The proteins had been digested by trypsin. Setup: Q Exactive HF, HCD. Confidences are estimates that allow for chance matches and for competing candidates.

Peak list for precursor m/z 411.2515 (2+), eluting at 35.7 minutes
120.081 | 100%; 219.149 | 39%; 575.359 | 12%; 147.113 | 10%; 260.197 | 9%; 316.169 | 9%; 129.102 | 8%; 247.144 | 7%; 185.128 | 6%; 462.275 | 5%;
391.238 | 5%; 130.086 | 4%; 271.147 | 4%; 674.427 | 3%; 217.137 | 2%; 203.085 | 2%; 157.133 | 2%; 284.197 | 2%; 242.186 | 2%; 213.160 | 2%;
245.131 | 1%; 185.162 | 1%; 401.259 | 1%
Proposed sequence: FVLAMLK
Confidence: 0.99
Formula: C40H68N8O8S | Precursor error: +0.4 ppm | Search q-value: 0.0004 | Measured neutral mass: 820.488 Da | Order taken from the database: none
Peak assignments:
- imm. F, 120.081
- y1-H2O, 129.102
- y1-NH3, 130.086
- y1, 147.113
- LA-CO internal, 157.133
- LA internal, 185.128
- AM internal, 203.085
- VL internal, 213.160
- ML-CO internal, 217.137
- a2, 219.149
- y2-H2O, 242.186
- ML internal, 245.131
- b2, 247.144
- y2, 260.197
- VLA internal, 284.197
- LAM internal, 316.169
- y3, 391.238
- y4, 462.275
- y5, 575.359
- y6, 674.427